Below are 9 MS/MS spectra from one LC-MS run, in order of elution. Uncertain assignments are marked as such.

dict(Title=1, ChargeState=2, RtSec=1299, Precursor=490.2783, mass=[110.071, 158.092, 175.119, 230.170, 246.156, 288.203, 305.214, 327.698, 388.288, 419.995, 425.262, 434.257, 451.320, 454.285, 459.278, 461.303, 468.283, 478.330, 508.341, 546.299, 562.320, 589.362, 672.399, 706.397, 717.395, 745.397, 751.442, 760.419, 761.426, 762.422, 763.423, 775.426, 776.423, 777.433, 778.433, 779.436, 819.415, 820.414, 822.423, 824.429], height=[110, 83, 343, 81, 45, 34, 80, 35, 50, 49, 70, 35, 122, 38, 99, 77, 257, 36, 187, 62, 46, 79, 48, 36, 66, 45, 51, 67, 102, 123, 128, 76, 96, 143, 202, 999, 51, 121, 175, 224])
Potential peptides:
1. (tmtpro)-EAGGSVR (leaning)
Annotated peaks:
ion	m/z
y1+ +R	175.119
y6+	546.299
b1+ +(tmtpro)-E	434.257
b3+ +AG	562.320
y1-NH3+	158.092
cleaved tag	305.214

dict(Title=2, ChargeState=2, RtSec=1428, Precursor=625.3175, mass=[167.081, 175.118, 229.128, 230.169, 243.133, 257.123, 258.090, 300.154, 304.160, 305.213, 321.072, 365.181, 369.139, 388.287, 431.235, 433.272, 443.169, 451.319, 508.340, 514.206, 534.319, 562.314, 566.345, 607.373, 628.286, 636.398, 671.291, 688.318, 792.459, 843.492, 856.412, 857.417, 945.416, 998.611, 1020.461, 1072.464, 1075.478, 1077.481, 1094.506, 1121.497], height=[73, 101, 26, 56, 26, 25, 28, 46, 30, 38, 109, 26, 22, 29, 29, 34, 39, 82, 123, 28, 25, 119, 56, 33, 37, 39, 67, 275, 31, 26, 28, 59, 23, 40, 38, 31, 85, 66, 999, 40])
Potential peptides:
1. (tmtpro)-GAEPC(cam)GGAAR (fairly confident)
Chemical formula: C44[13C]7H85N15[15N]2O17S; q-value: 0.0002; Protein's organism: Mus musculus
Annotated peaks:
ion	m/z
y1+ +R	175.118
y5+	431.235
y7+ +PC(cam)	688.318
b2+ +(tmtpro)-GA	433.272
b3+ +E	562.314
y2-NH3+	229.128
y7-NH3+	671.291
a3+	534.319
int GGAA	257.123
int PC(cam)GGA	443.169
int PC(cam)GGAA	514.206
cleaved tag	305.213

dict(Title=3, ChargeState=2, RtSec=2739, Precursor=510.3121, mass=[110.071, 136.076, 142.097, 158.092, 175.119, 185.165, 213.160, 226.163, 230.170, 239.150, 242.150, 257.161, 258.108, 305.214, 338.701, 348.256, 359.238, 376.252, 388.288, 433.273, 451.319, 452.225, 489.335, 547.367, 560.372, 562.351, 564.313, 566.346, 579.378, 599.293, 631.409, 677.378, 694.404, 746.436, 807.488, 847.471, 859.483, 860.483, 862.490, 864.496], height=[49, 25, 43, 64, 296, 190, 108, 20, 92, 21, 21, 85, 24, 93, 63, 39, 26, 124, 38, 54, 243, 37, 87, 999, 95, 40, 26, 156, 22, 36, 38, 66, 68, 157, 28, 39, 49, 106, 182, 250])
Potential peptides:
1. (tmtpro)-ALAADVR (confident)
Chemical formula: C38[13C]7H79N11[15N]2O13; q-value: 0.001; Protein's organism: Mus musculus
Annotated peaks:
ion	m/z
y1+ +R	175.119
b1+ +(tmtpro)-A	376.252
b2+ +L	489.335
b3+ +A	560.372
b4+ +A	631.409
b5+ +D	746.436
y1-NH3+	158.092
y2-NH3+	257.161
a1+	348.256
int AAD	258.108
cleaved tag	305.214

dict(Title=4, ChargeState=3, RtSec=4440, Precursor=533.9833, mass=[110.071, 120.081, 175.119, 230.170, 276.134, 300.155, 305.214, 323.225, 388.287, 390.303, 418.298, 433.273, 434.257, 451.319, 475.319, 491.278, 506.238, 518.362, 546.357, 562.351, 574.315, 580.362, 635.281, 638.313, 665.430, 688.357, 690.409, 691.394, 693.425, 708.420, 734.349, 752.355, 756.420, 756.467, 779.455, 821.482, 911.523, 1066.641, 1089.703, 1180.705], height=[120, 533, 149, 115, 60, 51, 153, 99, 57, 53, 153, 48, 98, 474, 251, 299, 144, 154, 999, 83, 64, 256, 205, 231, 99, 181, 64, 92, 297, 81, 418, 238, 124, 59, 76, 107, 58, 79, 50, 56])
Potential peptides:
1. (tmtpro)-LGAFQAQEK(tmtpro) (confident)
Chemical formula: C60[13C]14H120N14[15N]4O20; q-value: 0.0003; Protein's organism: Mus musculus
Annotated peaks:
ion	m/z
y1+ +K(tmtpro)	451.319
y2+ +E	580.362
y3+ +Q	708.420
y4+ +A	779.455
b1+ +(tmtpro)-L	418.298
b2+ +G	475.319
b3+ +A	546.357
b4+ +F	693.425
b5+ +Q	821.482
y2-H2O+	562.351
y3-H2O+	690.409
y3-NH3+	691.394
a1+	390.303
a3+	518.362
a4+	665.430
int FQ	276.134
immonium F	120.081
cleaved tag	305.214
Probable co-eluting peptide: (tmtpro)-EGM(ox)NIVEAMER (3+, m/z 533.60): y1+ 175.119, b2+ 491.278, y4+ 506.238, y5+ 635.281, b3+ 638.313, y6+ 734.349, b4+ 752.355

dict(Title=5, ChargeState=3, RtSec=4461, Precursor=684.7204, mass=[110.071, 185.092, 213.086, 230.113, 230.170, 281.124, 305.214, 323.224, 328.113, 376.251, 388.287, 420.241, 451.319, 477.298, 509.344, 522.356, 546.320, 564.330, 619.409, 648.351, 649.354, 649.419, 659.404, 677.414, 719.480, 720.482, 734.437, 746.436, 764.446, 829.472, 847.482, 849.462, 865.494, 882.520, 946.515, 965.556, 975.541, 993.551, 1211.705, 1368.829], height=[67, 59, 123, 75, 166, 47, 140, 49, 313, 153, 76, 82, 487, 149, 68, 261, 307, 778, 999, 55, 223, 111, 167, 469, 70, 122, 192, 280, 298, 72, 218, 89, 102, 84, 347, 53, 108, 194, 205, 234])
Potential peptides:
1. (tmtpro)-ATSISTQLPDDPAK(tmtpro) (confident)
Chemical formula: C77[13C]14H152N18[15N]4O30; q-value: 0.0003; Protein's organism: Mus musculus
Annotated peaks:
ion	m/z
y1+ +K(tmtpro)	451.319
y2+ +A	522.356
y3+ +P	619.409
y4+ +D	734.437
y5+ +D	849.462
y6+ +P	946.515
b1+ +(tmtpro)-A	376.251
b2+ +T	477.298
b3+ +S	564.330
b4+ +I	677.414
b5+ +S	764.446
b6+ +T	865.494
b7+ +Q	993.551
b3-H2O+	546.320
b4-H2O+	659.404
b5-H2O+	746.436
b6-H2O+	847.482
b7-H2O+	975.541
a4+	649.419
a7+	965.556
int PD-CO	185.092
int PD	213.086
int TQ	230.113
int PDD	328.113
cleaved tag	305.214

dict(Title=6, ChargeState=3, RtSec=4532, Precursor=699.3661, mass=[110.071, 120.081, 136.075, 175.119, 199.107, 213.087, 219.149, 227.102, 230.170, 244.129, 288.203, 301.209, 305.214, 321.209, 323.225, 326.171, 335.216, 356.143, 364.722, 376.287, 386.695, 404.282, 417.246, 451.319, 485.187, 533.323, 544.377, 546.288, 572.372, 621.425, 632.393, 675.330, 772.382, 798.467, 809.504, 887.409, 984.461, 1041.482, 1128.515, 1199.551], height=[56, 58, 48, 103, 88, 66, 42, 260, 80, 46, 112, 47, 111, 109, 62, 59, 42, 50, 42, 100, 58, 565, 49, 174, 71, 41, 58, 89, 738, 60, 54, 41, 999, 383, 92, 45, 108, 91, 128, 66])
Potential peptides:
1. (tmtpro)-VPAPEVASGPDPEEEIR (confident)
Chemical formula: C85[13C]7H147N21[15N]2O32; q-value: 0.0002; Protein's organism: Mus musculus
Annotated peaks:
ion	m/z
y1+ +R	175.119
y2+ +I	288.203
y3+ +E	417.246
y4+ +E	546.288
y5+ +E	675.330
y6+ +P	772.382
y6++	386.695
y7+ +D	887.409
y8+ +P	984.461
y9+ +G	1041.482
y10+ +S	1128.515
y11+ +A	1199.551
b1+ +(tmtpro)-V	404.282
b3+ +PA	572.372
b5+ +PE	798.467
a1+	376.287
a3+	544.377
int PE-CO	199.107
int PD	213.087
int PE	227.102
int PEV	326.171
int PEE	356.143
int PEEE	485.187
cleaved tag	305.214

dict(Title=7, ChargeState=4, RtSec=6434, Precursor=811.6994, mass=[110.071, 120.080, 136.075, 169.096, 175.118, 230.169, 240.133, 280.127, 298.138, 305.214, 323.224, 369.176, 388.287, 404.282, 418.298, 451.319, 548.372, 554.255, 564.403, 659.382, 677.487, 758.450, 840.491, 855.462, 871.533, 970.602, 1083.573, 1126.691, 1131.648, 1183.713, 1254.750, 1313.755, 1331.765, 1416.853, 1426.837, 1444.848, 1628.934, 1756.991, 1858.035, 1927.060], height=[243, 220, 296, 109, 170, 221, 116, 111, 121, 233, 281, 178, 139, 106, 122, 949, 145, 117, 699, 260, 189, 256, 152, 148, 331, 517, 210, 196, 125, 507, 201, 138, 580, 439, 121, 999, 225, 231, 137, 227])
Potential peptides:
1. (tmtpro)-SMLRPLELSLPSQTSYSENEILK(tmtpro) (fairly confident)
Chemical formula: C131[13C]14H241N31[15N]4O45S; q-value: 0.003; Protein's organism: Mus musculus
Annotated peaks:
ion	m/z
y1+ +K(tmtpro)	451.319
y2+ +L	564.403
y3+ +I	677.487
b7+	1131.648
b9+ +LS	1331.765
b10+ +L	1444.848
b12+ +PS	1628.934
b13+ +Q	1756.991
b14+ +T	1858.035
b9-H2O+	1313.755
b10-H2O+	1426.837
b15-H2O+	1927.060
a10+	1416.853
immonium Y	136.075
cleaved tag	305.214

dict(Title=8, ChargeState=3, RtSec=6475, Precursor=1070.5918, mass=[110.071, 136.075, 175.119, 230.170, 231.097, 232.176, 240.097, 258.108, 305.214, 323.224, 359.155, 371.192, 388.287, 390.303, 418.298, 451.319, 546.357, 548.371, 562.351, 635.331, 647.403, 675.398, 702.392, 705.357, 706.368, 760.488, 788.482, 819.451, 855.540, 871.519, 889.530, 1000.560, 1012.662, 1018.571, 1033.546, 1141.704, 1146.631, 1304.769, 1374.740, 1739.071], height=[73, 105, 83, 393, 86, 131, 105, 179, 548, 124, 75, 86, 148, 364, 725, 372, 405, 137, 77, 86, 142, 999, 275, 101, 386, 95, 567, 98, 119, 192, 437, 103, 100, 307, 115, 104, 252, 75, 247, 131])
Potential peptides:
1. (tmtpro)-IQEITEQLDITTSEYEK(tmtpro)EK(tmtpro) (confident)
Chemical formula: C123[13C]21H236N26[15N]6O48; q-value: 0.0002; Protein's organism: Mus musculus
Annotated peaks:
ion	m/z
y1+ +K(tmtpro)	451.319
y3+ +K(tmtpro)E	1012.662
y4+ +E	1141.704
y5+ +Y	1304.769
b1+ +(tmtpro)-I	418.298
b2+ +Q	546.357
b3+ +E	675.398
b4+ +I	788.482
b5+ +T	889.530
b6+ +E	1018.571
b7+ +Q	1146.631
b9+ +LD	1374.740
y2-H2O+	562.351
b5-H2O+	871.519
b6-H2O+	1000.560
a1+	390.303
a3+	647.403
a4+	760.488
int TE	231.097
int QE-H2O	240.097
int QE	258.108
int TEQ	359.155
int QEI	371.192
immonium Y	136.075
cleaved tag	305.214

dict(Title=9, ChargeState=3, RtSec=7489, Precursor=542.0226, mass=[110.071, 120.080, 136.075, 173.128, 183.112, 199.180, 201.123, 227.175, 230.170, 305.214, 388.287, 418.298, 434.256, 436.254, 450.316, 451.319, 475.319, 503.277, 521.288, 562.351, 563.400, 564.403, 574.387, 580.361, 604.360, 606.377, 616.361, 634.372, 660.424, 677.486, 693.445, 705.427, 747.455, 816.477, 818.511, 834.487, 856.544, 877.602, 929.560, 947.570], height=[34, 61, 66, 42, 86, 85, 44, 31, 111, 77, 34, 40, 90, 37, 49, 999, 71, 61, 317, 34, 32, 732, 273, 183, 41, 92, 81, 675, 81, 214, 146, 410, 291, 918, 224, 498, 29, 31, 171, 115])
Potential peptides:
1. (tmtpro)-ESILSLLIK(tmtpro) (confident)
Chemical formula: C63[13C]14H136N12[15N]4O20; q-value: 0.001; Protein's organism: Mus musculus
Annotated peaks:
ion	m/z
y1+ +K(tmtpro)	451.319
y2+ +I	564.403
y3+ +L	677.486
y5+ +SL	877.602
b1+ +(tmtpro)-E	434.256
b2+ +S	521.288
b3+ +I	634.372
b4+ +L	747.455
b5+ +S	834.487
b6+ +L	947.570
b2-H2O+	503.277
b3-H2O+	616.361
b5-H2O+	816.477
b6-H2O+	929.560
a3+	606.377
int SI-CO	173.128
int SI-H2O	183.112
int IL-CO	199.180
int SI	201.123
int IL	227.175
cleaved tag	305.214
Probable co-eluting peptide: (tmtpro)-GLVMLILEK(tmtpro) (3+, m/z 542.02): b2+ 475.319, b3+ 574.387, y2+ 580.361, y3+ 693.445, b4+ 705.427, b5+ 818.511

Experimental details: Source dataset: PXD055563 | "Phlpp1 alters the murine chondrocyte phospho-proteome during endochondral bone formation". The sample under study is from Mus musculus. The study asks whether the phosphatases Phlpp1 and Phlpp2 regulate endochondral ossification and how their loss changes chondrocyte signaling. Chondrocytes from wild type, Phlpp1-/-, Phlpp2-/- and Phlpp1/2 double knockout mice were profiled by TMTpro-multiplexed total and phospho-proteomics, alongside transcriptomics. Sample conditions: material: chondrocytes; extract: total protein (unenriched); fraction: 01. enzyme=trypsin. The measurements were made on Orbitrap Fusion Lumos.